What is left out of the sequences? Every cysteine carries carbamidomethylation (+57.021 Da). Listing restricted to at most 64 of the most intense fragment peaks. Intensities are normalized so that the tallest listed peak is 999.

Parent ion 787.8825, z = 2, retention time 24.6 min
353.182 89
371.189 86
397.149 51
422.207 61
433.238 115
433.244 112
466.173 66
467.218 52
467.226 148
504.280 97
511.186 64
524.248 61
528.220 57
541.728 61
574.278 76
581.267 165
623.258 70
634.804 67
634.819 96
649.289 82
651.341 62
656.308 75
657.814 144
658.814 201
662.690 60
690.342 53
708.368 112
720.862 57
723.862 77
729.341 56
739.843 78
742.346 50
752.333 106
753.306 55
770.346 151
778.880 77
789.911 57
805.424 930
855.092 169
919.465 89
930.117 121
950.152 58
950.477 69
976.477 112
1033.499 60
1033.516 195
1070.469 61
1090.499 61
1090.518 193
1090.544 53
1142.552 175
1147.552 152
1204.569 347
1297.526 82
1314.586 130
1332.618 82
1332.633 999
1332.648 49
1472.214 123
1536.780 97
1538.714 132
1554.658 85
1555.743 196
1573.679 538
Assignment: EIQGGGGGNPGFATAGGK
Match confidence: 0.99
Modified residues: none
Molecular formula: C66H103N21O24
Calculated mass: 1573.7485 Da
Mass error: +1.2 ppm
Backbone bonds with an ion: 13 of 17
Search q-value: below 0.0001
Measured neutral mass: 1573.750 Da
Residues the ladder does not order: E1-I2, T14-A15, G16-K18
Peak identities:
* 1332.633 = y(16)+
* 805.424 = y(9)+
* 1204.569 = y(15)+
* 1090.518 = y(13)+
* 581.267 = b(7)-H2O+
* 1147.552 = y(14)+
* 770.346 = b(9)+
* 467.226 = b(5)-H2O+
* 657.814 = y(16)-H2O++
* 1314.586 = b(15)+
* 433.238 = y(5)+
* 976.477 = y(11)+
* 708.368 = y(8)+
* 752.333 = b(9)-H2O+
* 504.280 = y(6)+
* 919.465 = y(10)+
* 353.182 = b(3)-H2O+
* 371.189 = b(3)+
* 778.880 = p-H2O++
* 574.278 = y(14)++
* 656.308 = b(8)+
* 651.341 = y(7)+
* 524.248 = b(6)-H2O+
* 1033.499 = y(12)+
* 753.306 = b(9)-NH3+
* 742.346 = a(9)+

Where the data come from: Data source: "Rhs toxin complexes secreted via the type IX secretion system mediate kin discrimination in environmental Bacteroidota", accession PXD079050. Organism: Chryseobacterium nematophagum. Sample details: material: culture supernatant (secreted proteins); time: overnight culture; extract: TCA precipitation. Protein cleavage by trypsin. Mass spectrometer used: timsTOF HT.